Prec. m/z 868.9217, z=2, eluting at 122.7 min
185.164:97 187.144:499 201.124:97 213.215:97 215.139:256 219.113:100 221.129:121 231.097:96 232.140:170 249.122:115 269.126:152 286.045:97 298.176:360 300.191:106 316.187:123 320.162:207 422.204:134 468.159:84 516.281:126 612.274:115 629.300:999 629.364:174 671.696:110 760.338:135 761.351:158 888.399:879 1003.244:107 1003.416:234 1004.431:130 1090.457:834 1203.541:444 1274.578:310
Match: TLTFALSDGAMPGNEGR
Confidence: highly likely, 90%
Runners-up: none
Modified residues: none
Elemental formula: C73H117N21O26S
Theoretical neutral mass: 1735.8199 Da
Source protein: Alanine--tRNA ligase (alaS, Q8KG04)
Observed mass: 1735.829 Da
Assigned peaks: {"y2 +GR": 232.140, "y6": 629.300, "y7 +M": 760.338, "y9 +GA": 888.399, "y11 +SD": 1090.457, "y12 +L": 1203.541, "y13 +A": 1274.578, "b2 +TL": 215.139, "b3 +T": 316.187, "y6-NH3": 612.274, "b3-H2O": 298.176, "b5-H2O": 516.281, "b6-H2O": 629.364, "a2": 187.144, "internal LS": 201.124, "internal FA": 219.113, "internal TF-CO": 221.129, "internal TF": 249.122, "internal PGN": 269.126, "internal TFA": 320.162}

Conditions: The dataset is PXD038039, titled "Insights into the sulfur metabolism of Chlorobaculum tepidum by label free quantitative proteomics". The sample originates from Chlorobaculum tepidum TLS. Sample details: material: whole cell lysate; time: 40 hours post incubation. The enzyme used for digestion was trypsin. The technique used to fragment the peptides was HCD.